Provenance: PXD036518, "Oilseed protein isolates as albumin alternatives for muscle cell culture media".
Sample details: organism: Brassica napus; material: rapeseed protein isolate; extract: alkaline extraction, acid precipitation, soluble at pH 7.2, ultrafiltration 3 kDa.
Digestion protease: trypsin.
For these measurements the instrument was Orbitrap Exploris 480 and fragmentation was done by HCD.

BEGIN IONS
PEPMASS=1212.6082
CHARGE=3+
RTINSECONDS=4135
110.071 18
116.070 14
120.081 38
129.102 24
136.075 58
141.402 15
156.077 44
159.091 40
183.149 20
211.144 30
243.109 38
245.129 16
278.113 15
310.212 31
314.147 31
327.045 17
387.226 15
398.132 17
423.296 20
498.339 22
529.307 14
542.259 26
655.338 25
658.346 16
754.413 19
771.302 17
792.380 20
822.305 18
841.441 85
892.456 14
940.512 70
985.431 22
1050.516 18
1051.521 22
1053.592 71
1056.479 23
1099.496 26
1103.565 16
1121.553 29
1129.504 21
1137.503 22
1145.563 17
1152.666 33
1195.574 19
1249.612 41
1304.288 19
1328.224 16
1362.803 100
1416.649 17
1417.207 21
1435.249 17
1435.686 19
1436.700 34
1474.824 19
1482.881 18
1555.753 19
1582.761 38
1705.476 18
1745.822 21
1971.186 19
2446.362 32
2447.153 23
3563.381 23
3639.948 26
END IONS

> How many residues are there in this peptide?
A total of 34 residues.

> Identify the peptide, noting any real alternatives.
TGDTIATHPGVAQWFYNDGNQPLVIVSVLDLASH [99%]

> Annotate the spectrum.
156.077: y(1); 243.109: y(2); 314.147: y(3); 542.259: y(5); 655.338: y(6); 754.413: y(7); 841.441: y(8); 940.512: y(9); 1053.592: y(10); 1152.666: y(11); 1362.803: y(13); 1050.516: b(11); 1121.553: b(12); 1249.612: b(13); 1435.686: b(14); 1582.761: b(15); 1745.822: b(16); 1137.503: b(21)++; 1103.565: b(12)-H2O; 183.149: internal PL-CO; 211.144: internal PL; 278.113: internal YN; 310.212: internal PLV; 387.226: internal TIAT; 423.296: internal PLVI; 110.071: immonium H; 120.081: immonium F; 136.075: immonium Y; 159.091: immonium W; 1051.521: b(11) isotope

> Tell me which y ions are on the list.
y1, y2, y3, y5, y6, y7, y8, y9, y10, y11 and y13.

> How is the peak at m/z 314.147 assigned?
Peak at m/z 314.147, assigned y(3): the last 3 residues (ASH), charge 1+.